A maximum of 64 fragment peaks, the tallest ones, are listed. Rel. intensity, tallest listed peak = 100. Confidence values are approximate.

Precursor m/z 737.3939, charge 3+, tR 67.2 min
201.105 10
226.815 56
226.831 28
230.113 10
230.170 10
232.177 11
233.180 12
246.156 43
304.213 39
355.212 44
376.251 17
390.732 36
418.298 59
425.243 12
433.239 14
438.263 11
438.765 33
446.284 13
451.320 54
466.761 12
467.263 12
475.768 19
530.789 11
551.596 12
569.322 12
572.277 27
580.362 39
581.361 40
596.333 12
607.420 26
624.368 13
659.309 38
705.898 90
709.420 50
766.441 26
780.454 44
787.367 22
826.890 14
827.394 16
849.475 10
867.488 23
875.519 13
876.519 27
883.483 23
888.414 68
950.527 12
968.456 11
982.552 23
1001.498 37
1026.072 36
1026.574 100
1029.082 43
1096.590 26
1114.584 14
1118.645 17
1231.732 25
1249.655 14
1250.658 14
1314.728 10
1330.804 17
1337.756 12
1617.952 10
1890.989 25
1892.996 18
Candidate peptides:
* (+304.21)-IYQASTQILTQSPNDAR - 99%
Precursor mass error: -2.9 ppm | Observed mass: 2209.160 Da
Assignments: 246.156 [y2]; 418.298 [b1]; 572.277 [y5]; 581.361 [b2]; 659.309 [y6]; 709.420 [b3]; 780.454 [b4]; 787.367 [y7]; 849.475 [b5-H2O]; 867.488 [b5]; 888.414 [y8]; 950.527 [b6-H2O]; 1001.498 [y9]; 1096.590 [b7]; 1114.584 [y10]

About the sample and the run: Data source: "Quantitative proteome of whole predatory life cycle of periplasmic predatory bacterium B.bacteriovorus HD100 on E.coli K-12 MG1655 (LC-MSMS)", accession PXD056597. Biological source: Bdellovibrio bacteriovorus HD100. Sample conditions: strain: HD100 and K-12 MG1655; material: cell pellet; genotype: wild type; medium: Ca/HEPES buffer. Protein cleavage by trypsin. These spectra were measured on Orbitrap Fusion Lumos.